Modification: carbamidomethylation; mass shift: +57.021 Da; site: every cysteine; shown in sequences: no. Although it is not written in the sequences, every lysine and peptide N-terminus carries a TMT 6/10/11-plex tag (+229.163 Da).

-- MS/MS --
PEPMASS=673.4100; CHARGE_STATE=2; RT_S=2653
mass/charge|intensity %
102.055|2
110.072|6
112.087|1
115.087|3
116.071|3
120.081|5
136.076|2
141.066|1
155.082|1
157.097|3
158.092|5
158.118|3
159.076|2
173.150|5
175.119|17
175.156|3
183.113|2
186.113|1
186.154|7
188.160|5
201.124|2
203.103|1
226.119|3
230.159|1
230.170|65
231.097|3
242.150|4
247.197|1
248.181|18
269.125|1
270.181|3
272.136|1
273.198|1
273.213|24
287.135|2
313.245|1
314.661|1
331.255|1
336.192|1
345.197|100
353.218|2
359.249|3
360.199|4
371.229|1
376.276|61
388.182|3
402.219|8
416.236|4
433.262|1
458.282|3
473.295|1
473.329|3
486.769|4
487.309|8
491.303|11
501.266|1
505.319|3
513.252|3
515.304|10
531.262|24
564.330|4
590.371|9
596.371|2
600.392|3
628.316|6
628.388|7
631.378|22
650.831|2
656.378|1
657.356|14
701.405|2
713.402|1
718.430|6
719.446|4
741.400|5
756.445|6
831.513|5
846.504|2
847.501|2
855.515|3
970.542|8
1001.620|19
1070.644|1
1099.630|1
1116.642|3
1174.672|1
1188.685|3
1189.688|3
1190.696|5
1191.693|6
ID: N(deam)GILQVDK
Match confidence: 99%
PTMs: deamidation on N1; Formula: C54[13C]8H106N12[15N]2O18; Calculated mass: 1344.8019 Da; Bonds covered: 7 of 7; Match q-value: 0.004; Protein match: Pikachurin (Egflam, Q4VBE4); Protein positions: 706-713; Measured neutral mass: 1344.805 Da; Order taken from the database: none
Identified fragments:
cleaved tag	230.170
internal LQ	242.150
b1	345.197
y1-NH3	359.249
y1	376.276
b2	402.219
y2-H2O	473.295
a3	487.309
y2	491.303
b3	515.304
y3	590.371
a4	600.392
b4	628.388
y4-NH3	701.405
y4	718.430
b5	756.445
y5	831.513
b6	855.515
b7	970.542
y7	1001.620

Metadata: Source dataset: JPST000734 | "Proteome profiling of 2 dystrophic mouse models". The sample material stems from Mus musculus. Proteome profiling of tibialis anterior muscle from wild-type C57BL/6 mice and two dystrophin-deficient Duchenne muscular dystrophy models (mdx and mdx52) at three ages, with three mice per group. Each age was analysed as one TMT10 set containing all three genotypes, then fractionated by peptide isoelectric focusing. Sample conditions: strain: C57BL/6 background; material: tibialis anterior muscle; health: mixed: healthy and Duchenne muscular dystrophy models; multiplexed genotypes: wild type, mdx, mdx52 (3 mice each); fraction: IEF fraction 14. The peptides result from digestion with trypsin. Instrument: Q Exactive; fragmentation: HCD.